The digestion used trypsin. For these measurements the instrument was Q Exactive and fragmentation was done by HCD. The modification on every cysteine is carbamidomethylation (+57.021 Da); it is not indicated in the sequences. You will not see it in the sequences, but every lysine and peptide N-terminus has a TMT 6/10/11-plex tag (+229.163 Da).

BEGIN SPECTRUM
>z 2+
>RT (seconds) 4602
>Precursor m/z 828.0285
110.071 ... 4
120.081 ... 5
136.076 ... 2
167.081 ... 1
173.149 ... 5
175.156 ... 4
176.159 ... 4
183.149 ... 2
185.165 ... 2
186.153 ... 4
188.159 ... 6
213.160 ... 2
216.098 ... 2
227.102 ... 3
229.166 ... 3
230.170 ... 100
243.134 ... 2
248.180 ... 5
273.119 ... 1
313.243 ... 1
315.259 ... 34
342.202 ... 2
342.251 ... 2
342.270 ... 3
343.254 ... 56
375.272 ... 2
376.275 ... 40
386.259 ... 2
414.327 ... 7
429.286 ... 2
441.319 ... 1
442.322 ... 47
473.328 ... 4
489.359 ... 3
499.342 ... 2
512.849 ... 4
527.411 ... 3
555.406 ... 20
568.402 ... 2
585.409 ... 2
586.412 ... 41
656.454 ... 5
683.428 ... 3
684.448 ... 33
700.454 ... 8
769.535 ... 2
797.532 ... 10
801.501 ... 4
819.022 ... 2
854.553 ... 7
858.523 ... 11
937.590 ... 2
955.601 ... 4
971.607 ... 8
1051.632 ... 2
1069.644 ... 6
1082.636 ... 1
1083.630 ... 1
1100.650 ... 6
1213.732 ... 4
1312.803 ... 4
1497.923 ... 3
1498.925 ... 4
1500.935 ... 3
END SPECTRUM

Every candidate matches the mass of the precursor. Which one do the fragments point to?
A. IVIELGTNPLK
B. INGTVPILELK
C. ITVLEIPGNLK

The answer is A.

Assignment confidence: near certain
Assigned peaks: 230.170 is tag ion; 343.254 is b(1); 442.322 is b(2); 586.412 is y(3); 376.275 is y(1); 315.259 is a(1); 684.448 is b(4); 555.406 is b(3); 858.523 is y(6); 797.532 is b(5); 700.454 is y(4); 971.607 is y(7); 854.553 is b(6); 414.327 is a(2); 1069.644 is b(8); 1100.650 is y(8); 656.454 is a(4); 1213.732 is y(9); 1312.803 is y(10); 801.501 is y(5); 955.601 is b(7); 489.359 is y(2); 527.411 is a(3); 683.428 is y(4)-17; 1051.632 is b(8)-18; 185.165 is VI-28 internal; 568.402 is y(3)-18; 213.160 is VI internal; 243.134 is IE internal; 819.022 is prec-18^2; 937.590 is b(7)-18; 342.202 is VIE internal; 216.098 is TN internal; 769.535 is a(5); 1083.630 is y(8)-17; 273.119 is GTN internal; 1082.636 is y(8)-18